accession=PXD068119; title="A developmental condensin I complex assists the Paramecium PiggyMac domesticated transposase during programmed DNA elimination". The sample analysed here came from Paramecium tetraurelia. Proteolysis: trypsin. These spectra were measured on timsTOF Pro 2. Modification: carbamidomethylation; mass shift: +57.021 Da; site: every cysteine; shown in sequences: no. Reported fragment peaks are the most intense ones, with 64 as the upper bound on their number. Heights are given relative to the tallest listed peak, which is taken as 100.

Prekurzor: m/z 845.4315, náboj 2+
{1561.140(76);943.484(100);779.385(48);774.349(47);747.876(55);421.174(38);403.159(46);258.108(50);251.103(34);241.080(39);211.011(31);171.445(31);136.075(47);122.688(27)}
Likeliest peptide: EQYINVPIYYM[Oxidation]IK
Estimated probability: 0.90
Molecular formula: C80H120N16O22S; Calculated mass: 1688.8484 Da; Explained intensity: 48%; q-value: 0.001
Labelled peaks: 943.484 -> y7; 258.108 -> b2; 421.174 -> b3; 241.080 -> b2-NH3; 403.159 -> b3-H2O; 136.075 -> Imm-Y